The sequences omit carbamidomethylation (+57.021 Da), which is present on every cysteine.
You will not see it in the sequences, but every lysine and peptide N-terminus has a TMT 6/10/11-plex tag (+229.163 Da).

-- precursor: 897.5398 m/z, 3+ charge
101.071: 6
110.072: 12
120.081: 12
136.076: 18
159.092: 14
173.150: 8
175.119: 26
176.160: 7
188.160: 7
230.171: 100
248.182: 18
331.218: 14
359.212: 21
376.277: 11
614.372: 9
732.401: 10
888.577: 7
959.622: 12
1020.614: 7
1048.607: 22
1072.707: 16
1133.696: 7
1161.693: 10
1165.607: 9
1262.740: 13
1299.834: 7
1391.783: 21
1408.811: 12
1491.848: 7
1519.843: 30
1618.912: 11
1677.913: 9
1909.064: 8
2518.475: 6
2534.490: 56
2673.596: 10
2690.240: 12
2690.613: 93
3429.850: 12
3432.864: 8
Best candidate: MKVACITEQVLTLVNKR (0.99)
Mods: only the fixed ones
Mass error: +0.8 ppm
Explained intensity: 57%
Bond coverage: 9 of 16
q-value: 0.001
Source protein: Dolichyl-diphosphooligosaccharide--protein glycosyltransferase subunit 1 (RPN1, P04843)
Position in protein: 473-489
Species: Homo sapiens
Order not shown by the fragments: M1-A4, T12-K16
Identified fragments:
| m/z | ion |
|---|---|
| 175.12 | y1 |
| 959.62 | y6 |
| 1072.71 | y7 |
| 1299.83 | y9 |
| 888.58 | b4 |
| 1048.61 | b5 |
| 1161.69 | b6 |
| 1262.74 | b7 |
| 1391.78 | b8 |
| 1519.84 | b9 |
| 1618.91 | b10 |
| 1020.61 | a5 |
| 1133.70 | a6 |
| 1491.85 | a9 |
| 2690.61 | prec |
| 101.07 | imm Q |
| 230.17 | tag ion |

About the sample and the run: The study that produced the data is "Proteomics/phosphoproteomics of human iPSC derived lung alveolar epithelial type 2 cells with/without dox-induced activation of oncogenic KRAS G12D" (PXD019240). The biological source of the sample is Homo sapiens. Recorded for this sample: strain: iPSC line with NKX2-1 GFP and SFTPC tdTomato reporters; material: iPSC-derived alveolar epithelial type 2 cells; genotype: doxycycline-inducible KRAS G12D in AAVS1; extract: whole proteome; tmt mix: doxycycline vs vehicle. Protease for the digest: trypsin. Run on Q Exactive HF-X. Fragment m/z values are singly charged equivalents where a charge could be assigned, and as recorded otherwise.